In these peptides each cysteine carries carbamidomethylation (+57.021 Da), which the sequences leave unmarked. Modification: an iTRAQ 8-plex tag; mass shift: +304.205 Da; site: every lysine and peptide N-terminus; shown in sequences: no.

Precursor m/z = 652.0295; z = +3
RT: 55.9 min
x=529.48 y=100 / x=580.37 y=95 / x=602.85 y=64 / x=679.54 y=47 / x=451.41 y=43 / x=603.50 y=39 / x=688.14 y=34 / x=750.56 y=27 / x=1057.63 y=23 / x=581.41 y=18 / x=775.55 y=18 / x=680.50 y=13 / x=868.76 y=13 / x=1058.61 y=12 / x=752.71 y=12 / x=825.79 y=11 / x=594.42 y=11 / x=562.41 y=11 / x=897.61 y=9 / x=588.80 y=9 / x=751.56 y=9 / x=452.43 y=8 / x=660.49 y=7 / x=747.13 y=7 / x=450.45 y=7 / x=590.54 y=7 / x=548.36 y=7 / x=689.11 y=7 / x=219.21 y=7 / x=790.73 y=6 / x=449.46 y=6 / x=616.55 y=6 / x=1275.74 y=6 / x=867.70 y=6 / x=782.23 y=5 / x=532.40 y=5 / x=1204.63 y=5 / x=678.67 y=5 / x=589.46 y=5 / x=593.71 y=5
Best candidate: NLQDPNAFAVEK
P(correct): 0.99
Formula: C73[13C]14H140N22[15N]2O26 | Share of listed intensity explained: 79% | Bonds covered: 8 of 11 | Source protein: Nuclear protein in the AT region (Predicted) (Npat, A6J4J5) | Location: 232-243
Peak assignments:
y1 451.41
y2 580.37
y3 679.54
y4 750.56
y5 897.61
y5^2 449.46
y8^2 590.54
b2 532.40
b3 660.49
b4 775.55
b7 1057.63
b7^2 529.48
b8 1204.63
b8^2 602.85
b9 1275.74
b10^2 688.14
b11^2 752.71
y2-H2O 562.41
y1 isotope 452.43
y2 isotope 581.41
y3 isotope 680.50
y4 isotope 751.56
b7 isotope 1058.61

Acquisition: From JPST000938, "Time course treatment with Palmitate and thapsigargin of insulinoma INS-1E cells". Material from Rattus rattus was analysed. The peptides result from digestion with trypsin. Instrument: LTQ Orbitrap Velos, CID. Fragment tolerance: 0.5 m/z.